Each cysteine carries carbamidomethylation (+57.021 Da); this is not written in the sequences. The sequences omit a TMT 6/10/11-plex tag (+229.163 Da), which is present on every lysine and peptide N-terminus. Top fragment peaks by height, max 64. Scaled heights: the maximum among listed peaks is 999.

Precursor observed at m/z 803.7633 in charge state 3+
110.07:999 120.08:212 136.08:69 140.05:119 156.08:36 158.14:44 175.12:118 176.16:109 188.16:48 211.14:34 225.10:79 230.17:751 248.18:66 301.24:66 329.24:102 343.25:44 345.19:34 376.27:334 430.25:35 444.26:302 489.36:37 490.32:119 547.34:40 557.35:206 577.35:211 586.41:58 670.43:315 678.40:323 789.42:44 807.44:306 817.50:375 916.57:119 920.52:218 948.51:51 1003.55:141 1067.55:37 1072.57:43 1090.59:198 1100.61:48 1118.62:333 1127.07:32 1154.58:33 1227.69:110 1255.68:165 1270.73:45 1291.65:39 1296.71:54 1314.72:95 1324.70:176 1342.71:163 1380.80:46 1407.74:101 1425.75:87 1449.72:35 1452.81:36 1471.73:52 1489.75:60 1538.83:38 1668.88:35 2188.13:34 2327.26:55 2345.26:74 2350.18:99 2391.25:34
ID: VDIIFVSDHSM(ox)IETSNK - very high, 99%
Precursor mass error: +0.7 ppm
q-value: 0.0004
Species: Nematostella vectensis
Precursor neutral mass: 2408.268 Da
Fragment matches: immonium H 110.07, cleaved tag 230.17, b5 817.50, y1 376.27, b8 1118.62, y4 678.40, b4 670.43, y5 807.44, b2 444.26, y6 920.52, immonium F 120.08, y3 577.35, b3 557.35, y8-CH4SO 1090.59, b10-H2O 1324.70, b9 1255.68, b10 1342.71, y7-CH4SO 1003.55, y2 490.32, b6 916.57, a9 1227.69, b1 329.24, a10 1314.72, b11-CH4SO 1425.75, internal HS 225.10, a1 301.24, b11 1489.75, b11-H2O 1471.73, b8-H2O 1100.61, y5-H2O 789.42, y9 1291.65, b12-CH4SO 1538.83, y7 1067.55, y8 1154.58

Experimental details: Source species: Nematostella vectensis. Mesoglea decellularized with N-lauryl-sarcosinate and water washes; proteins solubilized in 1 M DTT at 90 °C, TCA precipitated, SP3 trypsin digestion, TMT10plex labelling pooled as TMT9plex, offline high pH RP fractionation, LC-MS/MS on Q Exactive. Sample conditions: material: decellularized mesoglea (extracellular matrix). Protein digestion was performed with trypsin. Instrument used: Q Exactive.